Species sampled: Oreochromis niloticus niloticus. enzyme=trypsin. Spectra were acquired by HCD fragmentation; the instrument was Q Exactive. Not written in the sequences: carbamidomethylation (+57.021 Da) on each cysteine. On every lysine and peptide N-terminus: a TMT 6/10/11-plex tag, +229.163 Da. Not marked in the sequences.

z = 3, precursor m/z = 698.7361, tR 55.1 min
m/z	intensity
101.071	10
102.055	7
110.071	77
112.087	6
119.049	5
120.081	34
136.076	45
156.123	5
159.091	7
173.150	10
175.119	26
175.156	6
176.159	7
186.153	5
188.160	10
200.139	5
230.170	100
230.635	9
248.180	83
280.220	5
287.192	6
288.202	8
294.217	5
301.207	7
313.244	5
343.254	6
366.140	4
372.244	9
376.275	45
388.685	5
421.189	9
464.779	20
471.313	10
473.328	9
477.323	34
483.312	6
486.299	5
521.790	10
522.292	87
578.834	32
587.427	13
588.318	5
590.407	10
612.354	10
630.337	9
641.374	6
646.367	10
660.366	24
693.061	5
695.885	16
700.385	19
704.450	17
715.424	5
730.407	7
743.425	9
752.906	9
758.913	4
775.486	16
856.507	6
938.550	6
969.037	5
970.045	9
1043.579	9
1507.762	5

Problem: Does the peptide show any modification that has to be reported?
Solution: No modifications to list.

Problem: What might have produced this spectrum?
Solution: KPEDDLYANLTK
Confidence: firm

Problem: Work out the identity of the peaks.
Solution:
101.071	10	?
102.055	7	imm. E
110.071	77	?
112.087	6	?
119.049	5	?
120.081	34	?
136.076	45	imm. Y
156.123	5	?
159.091	7	?
173.150	10	?
175.119	26	?
175.156	6	?
176.159	7	?
186.153	5	?
188.160	10	?
200.139	5	?
230.170	100	cleaved tag
230.635	9	?
248.180	83	?
280.220	5	?
287.192	6	y3-NH3++
288.202	8	?
294.217	5	b1++
301.207	7	?
313.244	5	?
343.254	6	?
366.140	4	?
372.244	9	?
376.275	45	y1+
388.685	5	?
421.189	9	?
464.779	20	b4++
471.313	10	?
473.328	9	?
477.323	34	y2+
483.312	6	?
486.299	5	?
521.790	10	?
522.292	87	b5++
578.834	32	b6++
587.427	13	b1+
588.318	5	?
590.407	10	y3+
612.354	10	?
630.337	9	?
641.374	6	?
646.367	10	?
660.366	24	b7++
693.061	5	precursor-NH3+++
695.885	16	b8++
700.385	19	?
704.450	17	y4+
715.424	5	?
730.407	7	?
743.425	9	?
752.906	9	b9++
758.913	4	?
775.486	16	y5+
856.507	6	?
938.550	6	y6+
969.037	5	?
970.045	9	?
1043.579	9	b5+
1507.762	5	?